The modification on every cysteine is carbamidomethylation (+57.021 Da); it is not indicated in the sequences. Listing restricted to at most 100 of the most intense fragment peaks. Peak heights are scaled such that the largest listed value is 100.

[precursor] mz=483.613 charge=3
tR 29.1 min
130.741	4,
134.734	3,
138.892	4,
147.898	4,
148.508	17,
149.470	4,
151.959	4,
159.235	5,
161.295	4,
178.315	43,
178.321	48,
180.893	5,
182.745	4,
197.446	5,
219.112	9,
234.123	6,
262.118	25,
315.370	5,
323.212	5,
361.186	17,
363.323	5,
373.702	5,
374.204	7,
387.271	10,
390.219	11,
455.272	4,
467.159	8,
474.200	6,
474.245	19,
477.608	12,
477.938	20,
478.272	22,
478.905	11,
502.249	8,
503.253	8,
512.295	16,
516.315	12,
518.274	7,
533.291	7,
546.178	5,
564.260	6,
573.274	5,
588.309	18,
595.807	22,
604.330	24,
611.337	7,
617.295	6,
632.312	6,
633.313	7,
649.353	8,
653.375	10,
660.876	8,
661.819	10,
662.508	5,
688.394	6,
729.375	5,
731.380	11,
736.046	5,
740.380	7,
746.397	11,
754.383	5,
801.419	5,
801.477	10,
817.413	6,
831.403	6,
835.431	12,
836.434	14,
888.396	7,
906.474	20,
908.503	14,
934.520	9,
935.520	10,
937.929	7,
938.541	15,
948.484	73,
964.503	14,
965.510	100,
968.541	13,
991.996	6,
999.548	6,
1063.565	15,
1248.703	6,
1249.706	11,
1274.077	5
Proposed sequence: QKIEATLHVPNAK
Certainty: 0.90
Mods: none; Chemical formula: C64H109N19O19; Theoretical neutral mass: 1447.8147 Da; Share of listed intensity explained: 18%; Backbone bonds with an ion: 7 of 12; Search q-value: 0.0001
Explained peaks: y12^2+ at 660.876, z5 at 512.295, z6 at 649.353, z9 at 934.520, z10 at 1063.565, c3 at 387.271, c4 at 516.315, c6 at 688.394, c7 at 801.477, c8 at 938.541, c11 at 1248.703, precursor-18^3+ at 477.608, precursor-17^3+ at 477.938, precursor-17^3+ 13C at 478.272, z9 13C at 935.520

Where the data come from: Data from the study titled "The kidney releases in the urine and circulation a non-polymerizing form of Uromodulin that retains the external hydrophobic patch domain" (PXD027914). Experimental condition: organism: Homo sapiens; method: Orbitrap Fusion Lumos, trypsin digest, EThcD. The proteins were cleaved with trypsin. Peptides were fragmented with EThcD.